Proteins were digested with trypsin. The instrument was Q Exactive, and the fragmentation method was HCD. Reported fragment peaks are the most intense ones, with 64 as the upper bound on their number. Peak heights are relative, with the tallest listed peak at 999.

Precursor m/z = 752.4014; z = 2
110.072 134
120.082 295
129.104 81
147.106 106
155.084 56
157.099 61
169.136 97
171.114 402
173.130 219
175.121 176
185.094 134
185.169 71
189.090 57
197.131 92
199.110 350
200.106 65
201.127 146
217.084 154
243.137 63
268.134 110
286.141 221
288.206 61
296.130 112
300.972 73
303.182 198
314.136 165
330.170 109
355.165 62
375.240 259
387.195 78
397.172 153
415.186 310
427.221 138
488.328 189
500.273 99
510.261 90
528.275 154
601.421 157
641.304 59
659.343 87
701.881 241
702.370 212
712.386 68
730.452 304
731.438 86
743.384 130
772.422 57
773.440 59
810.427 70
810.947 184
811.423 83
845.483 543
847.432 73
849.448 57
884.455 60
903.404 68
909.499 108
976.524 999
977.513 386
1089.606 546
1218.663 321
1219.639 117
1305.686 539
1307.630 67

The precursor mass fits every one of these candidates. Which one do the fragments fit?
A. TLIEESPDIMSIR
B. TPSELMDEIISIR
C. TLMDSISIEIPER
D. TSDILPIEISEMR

(B)

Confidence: 0.99
Ions assigned:
- 976.52: y8
- 1089.61: y9
- 845.48: y7
- 1305.69: y11
- 171.11: a2
- 199.11: b2
- 1218.66: y10
- 415.19: b4
- 730.45: y6
- 375.24: y3
- 701.88: y12 2+
- 286.14: b3
- 173.13: internal-IS-CO
- 488.33: y4
- 175.12: y1
- 314.14: internal-PSE
- 528.28: b5
- 217.08: internal-SE
- 397.17: b4-H2O
- 201.13: internal-IS
- 427.22: internal-PSEL
- 185.09: internal-PS
- 743.38: p-H2O 2+
- 296.13: internal-PSE-H2O
- 268.13: b3-H2O
- 330.17: internal-SEL
- 510.26: b5-H2O
- 387.20: a4
- 243.14: internal-EL
- 157.10: internal-PS-CO
- 288.21: y2
- 641.30: b6-H2O
- 189.09: internal-SE-CO